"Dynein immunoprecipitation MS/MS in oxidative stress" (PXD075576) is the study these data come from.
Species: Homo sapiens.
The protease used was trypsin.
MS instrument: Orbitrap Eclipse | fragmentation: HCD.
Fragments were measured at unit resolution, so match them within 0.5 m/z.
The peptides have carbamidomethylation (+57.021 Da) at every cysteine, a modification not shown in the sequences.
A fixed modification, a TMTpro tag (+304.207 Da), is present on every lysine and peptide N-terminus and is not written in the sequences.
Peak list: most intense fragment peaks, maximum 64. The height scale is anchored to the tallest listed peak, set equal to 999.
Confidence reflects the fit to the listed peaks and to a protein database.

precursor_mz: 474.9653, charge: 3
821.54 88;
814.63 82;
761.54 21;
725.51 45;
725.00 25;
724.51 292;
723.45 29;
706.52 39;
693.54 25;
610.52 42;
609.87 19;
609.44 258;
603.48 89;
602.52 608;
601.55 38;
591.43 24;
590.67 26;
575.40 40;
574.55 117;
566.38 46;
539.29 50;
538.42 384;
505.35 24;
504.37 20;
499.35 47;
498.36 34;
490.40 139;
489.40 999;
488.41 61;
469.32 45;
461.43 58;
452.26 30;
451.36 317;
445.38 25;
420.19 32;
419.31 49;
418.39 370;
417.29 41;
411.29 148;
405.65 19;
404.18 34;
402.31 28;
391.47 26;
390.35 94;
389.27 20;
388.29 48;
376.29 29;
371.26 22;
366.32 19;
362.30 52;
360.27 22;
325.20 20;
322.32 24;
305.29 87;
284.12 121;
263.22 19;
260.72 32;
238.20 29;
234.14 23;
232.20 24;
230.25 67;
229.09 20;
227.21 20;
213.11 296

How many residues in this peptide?
Length: 8 residues.

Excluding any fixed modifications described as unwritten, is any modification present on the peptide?
No modification to report.

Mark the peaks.
y3++ at 305.29, a1 at 390.35, y5++ at 411.29, b1 at 418.39, b1 isotope at 419.31, y1 at 451.36, y1 isotope at 452.26, a2 at 461.43, b2 at 489.40, b2 isotope at 490.40, y2 at 538.42, y2 isotope at 539.29, a3 at 574.55, b3 at 602.52, b3 isotope at 603.48, y3 at 609.44, y4 at 724.51, b5 at 814.63, y5 at 821.54

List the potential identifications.
IAIPDASK (prob. 99%)